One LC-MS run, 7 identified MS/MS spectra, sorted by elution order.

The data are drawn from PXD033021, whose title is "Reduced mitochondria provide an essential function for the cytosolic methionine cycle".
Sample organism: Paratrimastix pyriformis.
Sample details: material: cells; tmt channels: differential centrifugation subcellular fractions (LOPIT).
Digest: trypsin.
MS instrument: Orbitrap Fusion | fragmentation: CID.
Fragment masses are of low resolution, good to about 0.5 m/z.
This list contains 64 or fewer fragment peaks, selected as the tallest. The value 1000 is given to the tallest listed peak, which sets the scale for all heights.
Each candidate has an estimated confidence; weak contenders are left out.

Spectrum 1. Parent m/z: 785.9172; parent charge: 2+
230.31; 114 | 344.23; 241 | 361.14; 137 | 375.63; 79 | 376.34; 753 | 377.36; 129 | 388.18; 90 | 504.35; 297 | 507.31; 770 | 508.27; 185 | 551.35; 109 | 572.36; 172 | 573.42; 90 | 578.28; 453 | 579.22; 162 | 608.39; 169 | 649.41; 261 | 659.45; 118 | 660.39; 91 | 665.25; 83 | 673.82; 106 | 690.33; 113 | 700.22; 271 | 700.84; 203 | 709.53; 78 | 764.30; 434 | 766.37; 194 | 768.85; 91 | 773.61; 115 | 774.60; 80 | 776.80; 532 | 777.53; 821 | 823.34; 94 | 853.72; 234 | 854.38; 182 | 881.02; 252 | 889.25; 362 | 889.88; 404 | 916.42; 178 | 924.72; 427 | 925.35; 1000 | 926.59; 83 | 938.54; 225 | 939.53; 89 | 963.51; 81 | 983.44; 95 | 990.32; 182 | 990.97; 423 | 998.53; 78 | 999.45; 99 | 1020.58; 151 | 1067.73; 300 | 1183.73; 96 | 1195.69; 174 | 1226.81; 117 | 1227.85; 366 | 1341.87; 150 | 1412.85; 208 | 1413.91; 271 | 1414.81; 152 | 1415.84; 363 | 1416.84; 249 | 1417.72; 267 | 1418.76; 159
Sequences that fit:
1) (tmt)-GTYGWSGEGAK(tmt) (99%)
Explained intensity: 27%
Observed mass: 1569.820 Da
Peak identities:
230.31; 114 (n/a) | 344.23; 241 (n/a) | 361.14; 137 (n/a) | 375.63; 79 (n/a) | 376.34; 753 (y1) | 377.36; 129 (y1 iso1) | 388.18; 90 (b2) | 504.35; 297 (y3) | 507.31; 770 (n/a) | 508.27; 185 (n/a) | 551.35; 109 (b3) | 572.36; 172 (n/a) | 573.42; 90 (n/a) | 578.28; 453 (n/a) | 579.22; 162 (n/a) | 608.39; 169 (b4) | 649.41; 261 (n/a) | 659.45; 118 (n/a) | 660.39; 91 (n/a) | 665.25; 83 (n/a) | 673.82; 106 (n/a) | 690.33; 113 (y5) | 700.22; 271 (n/a) | 700.84; 203 (n/a) | 709.53; 78 (n/a) | 764.30; 434 (n/a) | 766.37; 194 (n/a) | 768.85; 91 (n/a) | 773.61; 115 (n/a) | 774.60; 80 (n/a) | 776.80; 532 (p-H2O++) | 777.53; 821 (y6) | 823.34; 94 (n/a) | 853.72; 234 (n/a) | 854.38; 182 (n/a) | 881.02; 252 (n/a) | 889.25; 362 (n/a) | 889.88; 404 (n/a) | 916.42; 178 (n/a) | 924.72; 427 (n/a) | 925.35; 1000 (n/a) | 926.59; 83 (n/a) | 938.54; 225 (b7) | 939.53; 89 (b7 iso1) | 963.51; 81 (y7) | 983.44; 95 (n/a) | 990.32; 182 (n/a) | 990.97; 423 (n/a) | 998.53; 78 (n/a) | 999.45; 99 (n/a) | 1020.58; 151 (y8) | 1067.73; 300 (b8) | 1183.73; 96 (y9) | 1195.69; 174 (b10) | 1226.81; 117 (n/a) | 1227.85; 366 (n/a) | 1341.87; 150 (n/a) | 1412.85; 208 (n/a) | 1413.91; 271 (n/a) | 1414.81; 152 (n/a) | 1415.84; 363 (n/a) | 1416.84; 249 (n/a) | 1417.72; 267 (n/a) | 1418.76; 159 (n/a)

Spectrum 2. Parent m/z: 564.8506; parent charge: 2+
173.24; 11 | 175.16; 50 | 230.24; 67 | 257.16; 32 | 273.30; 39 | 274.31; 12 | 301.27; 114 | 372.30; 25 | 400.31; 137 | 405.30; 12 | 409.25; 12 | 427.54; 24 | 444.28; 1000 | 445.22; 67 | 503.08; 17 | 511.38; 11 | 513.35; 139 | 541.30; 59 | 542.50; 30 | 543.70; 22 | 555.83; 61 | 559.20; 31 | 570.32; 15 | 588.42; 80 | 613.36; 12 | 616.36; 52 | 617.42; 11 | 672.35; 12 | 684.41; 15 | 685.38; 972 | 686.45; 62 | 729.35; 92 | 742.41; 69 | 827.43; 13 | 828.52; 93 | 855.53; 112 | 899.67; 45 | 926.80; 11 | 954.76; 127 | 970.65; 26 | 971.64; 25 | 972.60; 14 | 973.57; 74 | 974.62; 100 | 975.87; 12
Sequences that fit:
1) (tmt)-AVIGN(deam)GIVR (98%)
Explained intensity: 83%
Observed mass: 1127.687 Da
Peak identities:
173.24; 11 (n/a) | 175.16; 50 (y1) | 230.24; 67 (n/a) | 257.16; 32 (y2-NH3) | 273.30; 39 (a1) | 274.31; 12 (n/a) | 301.27; 114 (b1) | 372.30; 25 (a2) | 400.31; 137 (b2) | 405.30; 12 (n/a) | 409.25; 12 (n/a) | 427.54; 24 (n/a) | 444.28; 1000 (y4) | 445.22; 67 (y4 iso1) | 503.08; 17 (n/a) | 511.38; 11 (n/a) | 513.35; 139 (b3) | 541.30; 59 (y5-H2O) | 542.50; 30 (n/a) | 543.70; 22 (n/a) | 555.83; 61 (p-H2O++) | 559.20; 31 (y5) | 570.32; 15 (n/a) | 588.42; 80 (n/a) | 613.36; 12 (n/a) | 616.36; 52 (y6) | 617.42; 11 (y6 iso1) | 672.35; 12 (n/a) | 684.41; 15 (n/a) | 685.38; 972 (b5) | 686.45; 62 (b5 iso1) | 729.35; 92 (y7) | 742.41; 69 (b6) | 827.43; 13 (n/a) | 828.52; 93 (y8) | 855.53; 112 (b7) | 899.67; 45 (n/a) | 926.80; 11 (n/a) | 954.76; 127 (b8) | 970.65; 26 (n/a) | 971.64; 25 (n/a) | 972.60; 14 (n/a) | 973.57; 74 (n/a) | 974.62; 100 (n/a) | 975.87; 12 (n/a)

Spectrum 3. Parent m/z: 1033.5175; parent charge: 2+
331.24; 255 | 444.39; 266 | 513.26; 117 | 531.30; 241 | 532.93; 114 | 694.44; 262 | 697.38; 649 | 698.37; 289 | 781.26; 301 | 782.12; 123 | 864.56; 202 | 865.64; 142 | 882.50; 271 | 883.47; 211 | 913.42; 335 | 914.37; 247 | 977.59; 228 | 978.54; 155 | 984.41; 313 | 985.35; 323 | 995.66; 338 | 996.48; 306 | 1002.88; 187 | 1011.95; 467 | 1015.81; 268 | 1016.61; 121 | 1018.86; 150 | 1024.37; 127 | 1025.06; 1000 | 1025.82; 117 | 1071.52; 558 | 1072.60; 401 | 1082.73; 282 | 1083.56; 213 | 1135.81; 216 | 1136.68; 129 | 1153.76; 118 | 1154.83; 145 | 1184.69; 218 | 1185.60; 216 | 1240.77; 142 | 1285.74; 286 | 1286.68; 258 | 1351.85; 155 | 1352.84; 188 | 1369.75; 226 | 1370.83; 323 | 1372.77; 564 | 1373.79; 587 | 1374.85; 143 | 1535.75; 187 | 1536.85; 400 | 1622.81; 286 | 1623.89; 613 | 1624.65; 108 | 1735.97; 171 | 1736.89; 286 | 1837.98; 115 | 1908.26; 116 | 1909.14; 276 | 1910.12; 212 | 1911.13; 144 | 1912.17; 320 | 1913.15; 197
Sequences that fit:
1) (tmt)-TLSYSTLSASQ(deam)GSGYGTR (98%)
Explained intensity: 59%
Observed mass: 2065.020 Da
Peak identities:
331.24; 255 (b1) | 444.39; 266 (b2) | 513.26; 117 (b3-H2O) | 531.30; 241 (b3) | 532.93; 114 (n/a) | 694.44; 262 (b4) | 697.38; 649 (y7) | 698.37; 289 (y7 iso1) | 781.26; 301 (b5) | 782.12; 123 (b5 iso1) | 864.56; 202 (b6-H2O) | 865.64; 142 (b6-H2O iso1) | 882.50; 271 (b6) | 883.47; 211 (n/a) | 913.42; 335 (y9) | 914.37; 247 (y9 iso1) | 977.59; 228 (b7-H2O) | 978.54; 155 (b7-H2O iso1) | 984.41; 313 (y10) | 985.35; 323 (n/a) | 995.66; 338 (b7) | 996.48; 306 (n/a) | 1002.88; 187 (n/a) | 1011.95; 467 (n/a) | 1015.81; 268 (n/a) | 1016.61; 121 (n/a) | 1018.86; 150 (n/a) | 1024.37; 127 (p-H2O++) | 1025.06; 1000 (n/a) | 1025.82; 117 (n/a) | 1071.52; 558 (y11) | 1072.60; 401 (y11 iso1) | 1082.73; 282 (b8) | 1083.56; 213 (b8 iso1) | 1135.81; 216 (b9-H2O) | 1136.68; 129 (b9-H2O iso1) | 1153.76; 118 (b9) | 1154.83; 145 (n/a) | 1184.69; 218 (y12) | 1185.60; 216 (n/a) | 1240.77; 142 (b10) | 1285.74; 286 (y13) | 1286.68; 258 (y13 iso1) | 1351.85; 155 (b11-H2O) | 1352.84; 188 (b11-NH3) | 1369.75; 226 (b11) | 1370.83; 323 (n/a) | 1372.77; 564 (y14) | 1373.79; 587 (y14 iso1) | 1374.85; 143 (n/a) | 1535.75; 187 (y15) | 1536.85; 400 (n/a) | 1622.81; 286 (y16) | 1623.89; 613 (n/a) | 1624.65; 108 (n/a) | 1735.97; 171 (y17) | 1736.89; 286 (n/a) | 1837.98; 115 (n/a) | 1908.26; 116 (n/a) | 1909.14; 276 (n/a) | 1910.12; 212 (n/a) | 1911.13; 144 (n/a) | 1912.17; 320 (n/a) | 1913.15; 197 (n/a)

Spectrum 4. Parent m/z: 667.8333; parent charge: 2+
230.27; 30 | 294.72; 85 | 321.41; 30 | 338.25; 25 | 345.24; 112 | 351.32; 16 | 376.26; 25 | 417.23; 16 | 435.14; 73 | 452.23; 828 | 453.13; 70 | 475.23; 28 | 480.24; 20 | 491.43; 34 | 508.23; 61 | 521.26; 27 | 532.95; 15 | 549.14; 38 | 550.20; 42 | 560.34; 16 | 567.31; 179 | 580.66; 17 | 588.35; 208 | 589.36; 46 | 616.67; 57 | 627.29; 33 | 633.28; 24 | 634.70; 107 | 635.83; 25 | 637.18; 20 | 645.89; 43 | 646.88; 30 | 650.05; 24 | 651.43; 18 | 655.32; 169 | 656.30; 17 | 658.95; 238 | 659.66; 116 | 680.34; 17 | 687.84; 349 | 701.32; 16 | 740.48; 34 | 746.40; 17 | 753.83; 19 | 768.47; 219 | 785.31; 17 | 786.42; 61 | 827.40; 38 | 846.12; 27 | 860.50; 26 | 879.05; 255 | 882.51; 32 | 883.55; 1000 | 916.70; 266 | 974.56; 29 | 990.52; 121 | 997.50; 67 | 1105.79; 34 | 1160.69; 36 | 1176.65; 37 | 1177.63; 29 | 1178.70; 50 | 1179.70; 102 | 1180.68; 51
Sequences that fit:
1) (tmt)-DYFIN(deam)NYR (98%)
Explained intensity: 57%
Observed mass: 1333.652 Da
Peak identities:
230.27; 30 (n/a) | 294.72; 85 (n/a) | 321.41; 30 (n/a) | 338.25; 25 (y2) | 345.24; 112 (b1) | 351.32; 16 (n/a) | 376.26; 25 (n/a) | 417.23; 16 (n/a) | 435.14; 73 (y3-NH3) | 452.23; 828 (y3) | 453.13; 70 (y3 iso1) | 475.23; 28 (n/a) | 480.24; 20 (n/a) | 491.43; 34 (n/a) | 508.23; 61 (b2) | 521.26; 27 (n/a) | 532.95; 15 (n/a) | 549.14; 38 (n/a) | 550.20; 42 (y4-NH3) | 560.34; 16 (n/a) | 567.31; 179 (y4) | 580.66; 17 (n/a) | 588.35; 208 (n/a) | 589.36; 46 (n/a) | 616.67; 57 (n/a) | 627.29; 33 (a3) | 633.28; 24 (n/a) | 634.70; 107 (n/a) | 635.83; 25 (n/a) | 637.18; 20 (n/a) | 645.89; 43 (n/a) | 646.88; 30 (n/a) | 650.05; 24 (n/a) | 651.43; 18 (n/a) | 655.32; 169 (b3) | 656.30; 17 (b3 iso1) | 658.95; 238 (p-H2O++) | 659.66; 116 (n/a) | 680.34; 17 (n/a) | 687.84; 349 (n/a) | 701.32; 16 (n/a) | 740.48; 34 (a4) | 746.40; 17 (n/a) | 753.83; 19 (n/a) | 768.47; 219 (b4) | 785.31; 17 (n/a) | 786.42; 61 (n/a) | 827.40; 38 (y6) | 846.12; 27 (n/a) | 860.50; 26 (n/a) | 879.05; 255 (n/a) | 882.51; 32 (n/a) | 883.55; 1000 (b5) | 916.70; 266 (n/a) | 974.56; 29 (n/a) | 990.52; 121 (y7) | 997.50; 67 (b6) | 1105.79; 34 (n/a) | 1160.69; 36 (b7) | 1176.65; 37 (n/a) | 1177.63; 29 (n/a) | 1178.70; 50 (n/a) | 1179.70; 102 (n/a) | 1180.68; 51 (n/a)

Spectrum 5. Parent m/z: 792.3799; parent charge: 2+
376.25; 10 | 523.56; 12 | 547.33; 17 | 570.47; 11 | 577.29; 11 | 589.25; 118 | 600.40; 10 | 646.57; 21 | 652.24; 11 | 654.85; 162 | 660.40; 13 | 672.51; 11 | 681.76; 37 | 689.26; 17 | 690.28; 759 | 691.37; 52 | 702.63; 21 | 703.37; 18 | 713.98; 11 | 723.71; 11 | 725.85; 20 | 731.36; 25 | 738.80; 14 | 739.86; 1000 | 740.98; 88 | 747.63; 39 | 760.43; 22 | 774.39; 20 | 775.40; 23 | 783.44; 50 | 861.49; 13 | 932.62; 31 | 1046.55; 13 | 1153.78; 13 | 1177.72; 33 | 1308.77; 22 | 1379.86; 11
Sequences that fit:
1) (tmt)-ANANFNANMMAVS (90%)
Explained intensity: 6%
Observed mass: 1582.745 Da
Peak identities:
376.25; 10 (n/a) | 523.56; 12 (n/a) | 547.33; 17 (n/a) | 570.47; 11 (n/a) | 577.29; 11 (n/a) | 589.25; 118 (n/a) | 600.40; 10 (n/a) | 646.57; 21 (n/a) | 652.24; 11 (n/a) | 654.85; 162 (n/a) | 660.40; 13 (n/a) | 672.51; 11 (n/a) | 681.76; 37 (n/a) | 689.26; 17 (n/a) | 690.28; 759 (n/a) | 691.37; 52 (n/a) | 702.63; 21 (n/a) | 703.37; 18 (n/a) | 713.98; 11 (n/a) | 723.71; 11 (n/a) | 725.85; 20 (n/a) | 731.36; 25 (n/a) | 738.80; 14 (n/a) | 739.86; 1000 (n/a) | 740.98; 88 (n/a) | 747.63; 39 (b5) | 760.43; 22 (n/a) | 774.39; 20 (n/a) | 775.40; 23 (n/a) | 783.44; 50 (p-H2O++) | 861.49; 13 (n/a) | 932.62; 31 (b7) | 1046.55; 13 (n/a) | 1153.78; 13 (n/a) | 1177.72; 33 (b9) | 1308.77; 22 (b10) | 1379.86; 11 (n/a)

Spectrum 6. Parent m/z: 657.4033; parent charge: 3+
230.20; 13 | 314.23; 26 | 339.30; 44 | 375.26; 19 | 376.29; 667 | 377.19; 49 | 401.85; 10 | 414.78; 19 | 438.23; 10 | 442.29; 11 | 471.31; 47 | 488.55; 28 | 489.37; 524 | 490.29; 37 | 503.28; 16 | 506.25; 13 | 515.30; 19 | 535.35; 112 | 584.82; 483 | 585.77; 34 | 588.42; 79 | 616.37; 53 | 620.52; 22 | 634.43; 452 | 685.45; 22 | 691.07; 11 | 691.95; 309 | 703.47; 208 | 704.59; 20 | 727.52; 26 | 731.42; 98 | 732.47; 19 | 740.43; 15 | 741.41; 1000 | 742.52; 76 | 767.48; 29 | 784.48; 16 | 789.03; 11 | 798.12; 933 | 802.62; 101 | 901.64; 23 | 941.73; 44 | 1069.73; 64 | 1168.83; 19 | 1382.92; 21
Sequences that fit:
1) (tmt)-SSVLDPLQVVDVLK(tmt) (99%)
Explained intensity: 92%
Observed mass: 1969.188 Da
Peak identities:
230.20; 13 (n/a) | 314.23; 26 (n/a) | 339.30; 44 (n/a) | 375.26; 19 (n/a) | 376.29; 667 (y1) | 377.19; 49 (y1 iso1) | 401.85; 10 (n/a) | 414.78; 19 (n/a) | 438.23; 10 (n/a) | 442.29; 11 (n/a) | 471.31; 47 (n/a) | 488.55; 28 (n/a) | 489.37; 524 (y2) | 490.29; 37 (y2 iso1) | 503.28; 16 (b3) | 506.25; 13 (n/a) | 515.30; 19 (n/a) | 535.35; 112 (b8++) | 584.82; 483 (b9++) | 585.77; 34 (n/a) | 588.42; 79 (y3) | 616.37; 53 (b4) | 620.52; 22 (y9++) | 634.43; 452 (b10++) | 685.45; 22 (y4-H2O) | 691.07; 11 (n/a) | 691.95; 309 (b11++) | 703.47; 208 (y4) | 704.59; 20 (y4 iso1) | 727.52; 26 (n/a) | 731.42; 98 (b5) | 732.47; 19 (b5 iso1) | 740.43; 15 (n/a) | 741.41; 1000 (b12++) | 742.52; 76 (n/a) | 767.48; 29 (n/a) | 784.48; 16 (n/a) | 789.03; 11 (n/a) | 798.12; 933 (b13++) | 802.62; 101 (y5) | 901.64; 23 (y6) | 941.73; 44 (b7) | 1069.73; 64 (b8) | 1168.83; 19 (n/a) | 1382.92; 21 (b11)

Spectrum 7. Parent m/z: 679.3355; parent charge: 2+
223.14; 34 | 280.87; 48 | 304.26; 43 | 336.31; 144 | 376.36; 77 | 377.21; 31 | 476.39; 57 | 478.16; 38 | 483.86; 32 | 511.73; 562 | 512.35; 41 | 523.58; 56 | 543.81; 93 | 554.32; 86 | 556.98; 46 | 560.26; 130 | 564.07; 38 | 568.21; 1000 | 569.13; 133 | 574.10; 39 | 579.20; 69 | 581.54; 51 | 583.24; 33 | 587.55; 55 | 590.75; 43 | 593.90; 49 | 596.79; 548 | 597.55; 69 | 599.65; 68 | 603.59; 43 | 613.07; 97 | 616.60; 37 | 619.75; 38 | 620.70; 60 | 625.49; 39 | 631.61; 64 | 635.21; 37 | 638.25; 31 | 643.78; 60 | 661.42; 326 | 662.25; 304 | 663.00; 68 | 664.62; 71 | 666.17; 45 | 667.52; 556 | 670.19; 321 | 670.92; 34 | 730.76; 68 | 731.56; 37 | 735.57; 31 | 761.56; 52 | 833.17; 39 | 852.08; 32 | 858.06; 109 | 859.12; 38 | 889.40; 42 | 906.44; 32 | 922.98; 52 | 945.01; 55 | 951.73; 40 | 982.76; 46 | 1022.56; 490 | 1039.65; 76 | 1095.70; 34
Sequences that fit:
1) (tmt)-FSDDWAAIGF (90%)
Explained intensity: 14%
Observed mass: 1356.656 Da
Peak identities:
223.14; 34 (y2) | 280.87; 48 (n/a) | 304.26; 43 (n/a) | 336.31; 144 (y3) | 376.36; 77 (n/a) | 377.21; 31 (n/a) | 476.39; 57 (n/a) | 478.16; 38 (n/a) | 483.86; 32 (n/a) | 511.73; 562 (n/a) | 512.35; 41 (n/a) | 523.58; 56 (n/a) | 543.81; 93 (n/a) | 554.32; 86 (n/a) | 556.98; 46 (n/a) | 560.26; 130 (n/a) | 564.07; 38 (n/a) | 568.21; 1000 (n/a) | 569.13; 133 (n/a) | 574.10; 39 (n/a) | 579.20; 69 (n/a) | 581.54; 51 (n/a) | 583.24; 33 (n/a) | 587.55; 55 (n/a) | 590.75; 43 (n/a) | 593.90; 49 (n/a) | 596.79; 548 (n/a) | 597.55; 69 (n/a) | 599.65; 68 (n/a) | 603.59; 43 (n/a) | 613.07; 97 (n/a) | 616.60; 37 (n/a) | 619.75; 38 (n/a) | 620.70; 60 (n/a) | 625.49; 39 (n/a) | 631.61; 64 (n/a) | 635.21; 37 (n/a) | 638.25; 31 (n/a) | 643.78; 60 (n/a) | 661.42; 326 (n/a) | 662.25; 304 (n/a) | 663.00; 68 (n/a) | 664.62; 71 (n/a) | 666.17; 45 (n/a) | 667.52; 556 (n/a) | 670.19; 321 (p-H2O++) | 670.92; 34 (n/a) | 730.76; 68 (n/a) | 731.56; 37 (n/a) | 735.57; 31 (n/a) | 761.56; 52 (y7-H2O) | 833.17; 39 (n/a) | 852.08; 32 (n/a) | 858.06; 109 (n/a) | 859.12; 38 (n/a) | 889.40; 42 (n/a) | 906.44; 32 (n/a) | 922.98; 52 (n/a) | 945.01; 55 (n/a) | 951.73; 40 (n/a) | 982.76; 46 (n/a) | 1022.56; 490 (b7) | 1039.65; 76 (n/a) | 1095.70; 34 (n/a)